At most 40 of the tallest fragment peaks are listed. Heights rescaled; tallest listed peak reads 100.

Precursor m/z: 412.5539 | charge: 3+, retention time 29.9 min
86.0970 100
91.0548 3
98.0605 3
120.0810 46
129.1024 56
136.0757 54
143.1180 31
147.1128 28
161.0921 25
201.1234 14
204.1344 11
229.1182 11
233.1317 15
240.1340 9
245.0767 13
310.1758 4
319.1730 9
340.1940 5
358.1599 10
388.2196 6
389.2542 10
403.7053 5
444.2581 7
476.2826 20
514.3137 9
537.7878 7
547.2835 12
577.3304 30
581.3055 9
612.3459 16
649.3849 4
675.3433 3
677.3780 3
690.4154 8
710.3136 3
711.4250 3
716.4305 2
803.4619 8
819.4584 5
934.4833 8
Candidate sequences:
1) TSLDEITSGKGK (very strong)
Modifications: none
Molecular formula: C51H90N14O21
Calculated mass: 1234.6405 Da
Precursor error: -0.5 ppm
Explained intensity: 50%
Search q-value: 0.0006
Source protein: Centrosomal protein of 55 kDa (Cep55, Q8BT07)
Fragment assignments:
86.0970 100 (immonium L/I)
91.0548 3 (?)
98.0605 3 (?)
120.0810 46 (?)
129.1024 56 (y1-H2O)
136.0757 54 (?)
143.1180 31 (?)
147.1128 28 (y1)
161.0921 25 (a2)
201.1234 14 (?)
204.1344 11 (y2)
229.1182 11 (?)
233.1317 15 (?)
240.1340 9 (?)
245.0767 13 (?)
310.1758 4 (?)
319.1730 9 (?)
340.1940 5 (?)
358.1599 10 (internal-LDE)
388.2196 6 (?)
389.2542 10 (y4)
403.7053 5 (?)
444.2581 7 (?)
476.2826 20 (y5)
514.3137 9 (?)
537.7878 7 (?)
547.2835 12 (?)
577.3304 30 (y6)
581.3055 9 (?)
612.3459 16 (?)
649.3849 4 (?)
675.3433 3 (?)
677.3780 3 (?)
690.4154 8 (y7)
710.3136 3 (?)
711.4250 3 (?)
716.4305 2 (?)
803.4619 8 (?)
819.4584 5 (y8)
934.4833 8 (y9)

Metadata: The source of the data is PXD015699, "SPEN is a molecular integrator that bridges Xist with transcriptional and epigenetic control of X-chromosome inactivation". This sample is of Mus musculus origin. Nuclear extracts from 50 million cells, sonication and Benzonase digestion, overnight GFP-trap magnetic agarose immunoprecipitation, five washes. Sample details: material: nuclear extract; extract: GFP-trap immunoprecipitate. enzyme=trypsin. Fragmentation: HCD; instrument: Q Exactive HF-X.